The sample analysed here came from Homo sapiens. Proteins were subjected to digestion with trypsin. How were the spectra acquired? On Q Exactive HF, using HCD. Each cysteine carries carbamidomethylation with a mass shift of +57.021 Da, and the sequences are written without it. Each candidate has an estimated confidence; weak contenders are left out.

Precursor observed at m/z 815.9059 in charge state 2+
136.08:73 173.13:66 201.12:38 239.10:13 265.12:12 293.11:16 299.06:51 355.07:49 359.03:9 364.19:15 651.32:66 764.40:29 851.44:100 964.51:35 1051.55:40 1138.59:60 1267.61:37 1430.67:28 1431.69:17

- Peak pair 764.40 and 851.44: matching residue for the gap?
  Here the gap is 87.04, a match for serine (S) with its residue mass of 87.03.

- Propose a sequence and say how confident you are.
  SIYESSLSIGNFASR (0.99)

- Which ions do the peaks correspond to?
  136.08 = immonium Y | 173.13 = a2 | 201.12 = b2 | 265.12 = internal YE-CO | 293.11 = internal YE | 364.19 = b3 | 651.32 = y6 | 764.40 = y7 | 851.44 = y8 | 964.51 = y9 | 1051.55 = y10 | 1138.59 = y11 | 1267.61 = y12 | 1430.67 = y13

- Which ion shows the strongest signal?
  m/z: 851.44 | Ion: y8 | Description: the last 8 residues (SIGNFASR), charge 1+